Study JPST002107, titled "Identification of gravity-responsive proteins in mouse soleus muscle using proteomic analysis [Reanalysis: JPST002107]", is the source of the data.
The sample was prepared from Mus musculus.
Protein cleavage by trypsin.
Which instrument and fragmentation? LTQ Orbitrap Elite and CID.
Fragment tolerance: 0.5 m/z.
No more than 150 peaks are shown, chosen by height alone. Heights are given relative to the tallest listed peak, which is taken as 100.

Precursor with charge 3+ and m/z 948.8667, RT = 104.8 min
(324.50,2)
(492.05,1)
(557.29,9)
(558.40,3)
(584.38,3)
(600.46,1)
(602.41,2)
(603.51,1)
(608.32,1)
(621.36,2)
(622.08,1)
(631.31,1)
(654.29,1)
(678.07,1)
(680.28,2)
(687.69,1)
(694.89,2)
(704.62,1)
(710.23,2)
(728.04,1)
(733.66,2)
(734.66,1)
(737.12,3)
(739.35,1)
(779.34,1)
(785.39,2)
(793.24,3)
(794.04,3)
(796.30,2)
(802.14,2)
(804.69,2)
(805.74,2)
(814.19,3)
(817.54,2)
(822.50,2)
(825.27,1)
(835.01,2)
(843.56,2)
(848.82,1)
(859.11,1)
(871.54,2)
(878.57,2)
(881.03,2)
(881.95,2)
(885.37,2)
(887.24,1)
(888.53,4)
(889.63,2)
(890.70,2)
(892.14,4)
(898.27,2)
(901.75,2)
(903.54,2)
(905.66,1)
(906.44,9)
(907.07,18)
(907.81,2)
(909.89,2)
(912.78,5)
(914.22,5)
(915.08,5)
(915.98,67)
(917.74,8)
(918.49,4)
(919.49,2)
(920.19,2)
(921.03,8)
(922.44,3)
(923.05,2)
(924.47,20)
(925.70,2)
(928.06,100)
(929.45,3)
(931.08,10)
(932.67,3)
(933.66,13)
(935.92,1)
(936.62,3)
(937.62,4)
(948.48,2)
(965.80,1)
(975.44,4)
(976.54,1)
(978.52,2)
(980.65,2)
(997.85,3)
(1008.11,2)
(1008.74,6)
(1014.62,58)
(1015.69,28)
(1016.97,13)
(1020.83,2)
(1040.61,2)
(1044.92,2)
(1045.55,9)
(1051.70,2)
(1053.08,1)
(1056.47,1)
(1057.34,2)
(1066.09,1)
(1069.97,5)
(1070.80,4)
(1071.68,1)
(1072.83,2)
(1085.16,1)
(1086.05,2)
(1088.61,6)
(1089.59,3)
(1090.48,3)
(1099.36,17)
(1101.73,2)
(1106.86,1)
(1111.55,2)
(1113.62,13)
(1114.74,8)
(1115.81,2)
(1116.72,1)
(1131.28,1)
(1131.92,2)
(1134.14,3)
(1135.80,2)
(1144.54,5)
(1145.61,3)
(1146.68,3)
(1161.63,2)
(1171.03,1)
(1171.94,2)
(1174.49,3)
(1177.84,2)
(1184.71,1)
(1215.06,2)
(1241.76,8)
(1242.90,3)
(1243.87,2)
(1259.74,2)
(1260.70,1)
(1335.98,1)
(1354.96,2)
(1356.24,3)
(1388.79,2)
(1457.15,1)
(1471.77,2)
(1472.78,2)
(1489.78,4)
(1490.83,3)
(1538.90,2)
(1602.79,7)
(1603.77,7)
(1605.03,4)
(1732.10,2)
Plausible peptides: {"[+43.0058]-ASTVRPSFSLGNETLKVPLALFALNR": 0.70}
Interpreted peaks: y10++ = 557.29 | y11++ = 621.36 | y16++ = 878.57 | b17-H2O++ = 907.07 | b17++ = 915.98 | y9 = 1014.62 | y9 iso1 = 1015.69 | y10 = 1113.62 | y10 iso1 = 1114.74 | b11 = 1146.68 | y11 = 1241.76 | y11 iso1 = 1242.90